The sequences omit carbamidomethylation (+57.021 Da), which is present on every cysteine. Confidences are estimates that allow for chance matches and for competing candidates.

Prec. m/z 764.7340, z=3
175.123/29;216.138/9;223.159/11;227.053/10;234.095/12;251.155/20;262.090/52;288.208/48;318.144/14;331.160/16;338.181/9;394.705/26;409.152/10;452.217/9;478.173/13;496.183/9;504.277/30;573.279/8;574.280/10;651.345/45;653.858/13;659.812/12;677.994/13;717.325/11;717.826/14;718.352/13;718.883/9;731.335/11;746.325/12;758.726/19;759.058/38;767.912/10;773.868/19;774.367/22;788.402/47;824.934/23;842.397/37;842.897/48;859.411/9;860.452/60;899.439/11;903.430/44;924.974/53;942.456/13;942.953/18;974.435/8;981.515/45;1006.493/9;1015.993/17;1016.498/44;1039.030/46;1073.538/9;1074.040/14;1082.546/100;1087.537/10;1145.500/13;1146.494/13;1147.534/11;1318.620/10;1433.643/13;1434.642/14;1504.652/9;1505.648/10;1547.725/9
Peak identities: {"y11 2+": 653.858, "y13 2+": 767.912, "y14 2+": 824.934, "y15 2+": 860.452, "y16 2+": 924.974, "y17 2+": 981.515, "y18 2+": 1039.030, "y19 2+": 1082.546, "b3": 331.160, "y8-NH3": 1006.493, "y19-H2O 2+": 1073.538, "y19-NH3 2+": 1074.040, "b16-H2O 2+": 842.397, "b16-NH3 2+": 842.897, "precursor-H2O 3+": 758.726, "precursor-NH3 3+": 759.058}
Possible sequences:
1) KSDLEANVEALVEESSFLRR [0.90]
PTMs: none
Molecular formula: C98H162N28O35
Calculated mass: 2291.1757 Da
Precursor error: +1.9 ppm
Bonds covered: 8 of 19
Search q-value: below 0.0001
Protein match: Keratin, type II cuticular Hb5 (KRT85, P78386)
Protein positions: 239-258
Measured neutral mass: 2291.180 Da
Probable second peptide in the scan: TCFSLHLDGNMLDHFSELR (3+), giving b3 409.152, b4 496.183, y4 504.277, y5 651.345, b6 746.325, y6 788.402, b7 859.411, y7 903.430, b8 974.435, b10 1145.500, y11 1318.620, y12 1433.643, b13 1504.652

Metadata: Species listed for the study: Homo sapiens and Mus musculus. The peptides result from digestion with trypsin. Instrument: Q Exactive.